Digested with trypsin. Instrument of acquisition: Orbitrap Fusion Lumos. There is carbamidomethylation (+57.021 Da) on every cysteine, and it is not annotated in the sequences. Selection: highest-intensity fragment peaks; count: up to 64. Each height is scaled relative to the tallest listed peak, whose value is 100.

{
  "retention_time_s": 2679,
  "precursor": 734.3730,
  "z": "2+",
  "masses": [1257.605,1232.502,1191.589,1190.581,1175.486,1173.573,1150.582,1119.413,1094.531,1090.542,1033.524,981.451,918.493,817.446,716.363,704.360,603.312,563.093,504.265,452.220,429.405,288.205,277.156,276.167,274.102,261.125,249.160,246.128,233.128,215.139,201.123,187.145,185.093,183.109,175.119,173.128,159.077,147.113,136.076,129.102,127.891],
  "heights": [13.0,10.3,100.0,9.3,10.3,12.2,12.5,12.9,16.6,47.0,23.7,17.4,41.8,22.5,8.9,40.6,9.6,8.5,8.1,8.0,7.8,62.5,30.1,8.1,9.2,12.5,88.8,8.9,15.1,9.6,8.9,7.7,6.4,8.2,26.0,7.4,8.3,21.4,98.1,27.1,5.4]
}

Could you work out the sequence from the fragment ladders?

The precursor is at m/z 734.3730, its charge is 2+, and its neutral mass is 1466.731 Da.

y ladder, starting at 19.018 for water plus a proton, read from the C-terminus:
y1 175.119: +156.101 = R
y2 288.205: +113.086 = L/I
y(n) 603.312: +315.107 = perhaps E + W (order unknown)
y(n) 704.360: +101.048 = T
y(n) 817.446: +113.086 = L/I
y(n) 918.493: +101.047 = T
y(n) 1033.524: +115.031 = D
y(n) 1090.542: +57.018 = G
y(n) 1191.589: +101.047 = T
Remaining mass between the last y ion and MH+: 276.15 = perhaps L/I + Y (order unknown)

Partial sequence: (276.15 Da)TGDTLT(315.107 Da)LR. I and L are not distinguished.

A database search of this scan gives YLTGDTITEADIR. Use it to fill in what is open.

YL weighs 276.147, for the gap of 276.15.
EAD weighs 315.107, for the gap of 315.107.
Whole peptide: calculated 1466.725 Da, measured 1466.731.

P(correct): 99%
Peak annotations: y1 175.119 | y2 288.205 | y5 603.312 | y6 704.360 | y7 817.446 | y8 918.493 | y9 1033.524 | y10 1090.542 | y11 1191.589 | b2 277.156 | y11-H2O 1173.573 | a2 249.160 | int TG 159.077 | int LT-CO 187.145 | int LT 215.139 | int TGD 274.102 | immonium Y 136.076